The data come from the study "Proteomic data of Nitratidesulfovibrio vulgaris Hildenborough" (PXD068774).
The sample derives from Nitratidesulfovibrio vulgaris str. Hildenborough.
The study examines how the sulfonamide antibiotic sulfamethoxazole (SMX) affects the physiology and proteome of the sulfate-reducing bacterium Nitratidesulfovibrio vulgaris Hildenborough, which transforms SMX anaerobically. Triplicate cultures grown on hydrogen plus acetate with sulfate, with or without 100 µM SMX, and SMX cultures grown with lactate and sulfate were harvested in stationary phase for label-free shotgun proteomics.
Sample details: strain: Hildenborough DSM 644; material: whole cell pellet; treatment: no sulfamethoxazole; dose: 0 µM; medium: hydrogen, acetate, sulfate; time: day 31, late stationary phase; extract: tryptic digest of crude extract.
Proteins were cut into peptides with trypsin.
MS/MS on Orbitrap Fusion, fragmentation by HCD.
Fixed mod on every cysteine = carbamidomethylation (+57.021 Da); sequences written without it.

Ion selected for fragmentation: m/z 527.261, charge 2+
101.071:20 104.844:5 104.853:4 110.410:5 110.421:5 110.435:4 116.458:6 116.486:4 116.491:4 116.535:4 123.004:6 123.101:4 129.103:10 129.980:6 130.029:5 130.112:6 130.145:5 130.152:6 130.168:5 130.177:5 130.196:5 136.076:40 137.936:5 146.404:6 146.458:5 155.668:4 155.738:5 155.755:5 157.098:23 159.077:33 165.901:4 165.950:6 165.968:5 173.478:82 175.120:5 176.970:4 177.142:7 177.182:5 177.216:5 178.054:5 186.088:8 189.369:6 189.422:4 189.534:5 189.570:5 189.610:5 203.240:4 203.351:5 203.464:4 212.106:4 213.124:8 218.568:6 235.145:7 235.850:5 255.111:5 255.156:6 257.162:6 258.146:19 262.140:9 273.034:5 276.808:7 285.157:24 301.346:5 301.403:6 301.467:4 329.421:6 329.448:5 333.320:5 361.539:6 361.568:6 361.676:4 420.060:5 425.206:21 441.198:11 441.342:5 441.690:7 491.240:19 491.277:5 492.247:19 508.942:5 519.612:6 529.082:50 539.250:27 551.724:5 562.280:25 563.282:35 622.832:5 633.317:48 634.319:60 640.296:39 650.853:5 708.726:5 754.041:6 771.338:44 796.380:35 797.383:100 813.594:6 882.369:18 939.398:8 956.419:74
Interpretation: TGVYAAGCVR (confident)
PTMs: only the fixed ones
Calculated mass: 1052.5073 Da
Bonds covered: 6 of 9
Protein: Heterodisulfide reductase, iron-sulfur-binding subunit, putative (DVU_0849, Q72DT0)
Species: Nitratidesulfovibrio vulgaris
Precursor neutral mass: 1052.507 Da
Stretches of unproven order: T1-G2, G7-V9
Peak annotations:
y6 633.317
Imm-Y 136.076
b6 563.282
y7 796.380
b2 159.077
y5 562.280
b5 492.247
b3 258.146
y4 491.240
y2-17 257.162
y1 175.120
Likely also present: VGQMTNYDK, 2+, precursor 528.25. Ions: b2 157.098, y2 262.140, b3 285.157, y3 425.206, y4 539.250, y5 640.296, y6 771.338, y8 956.419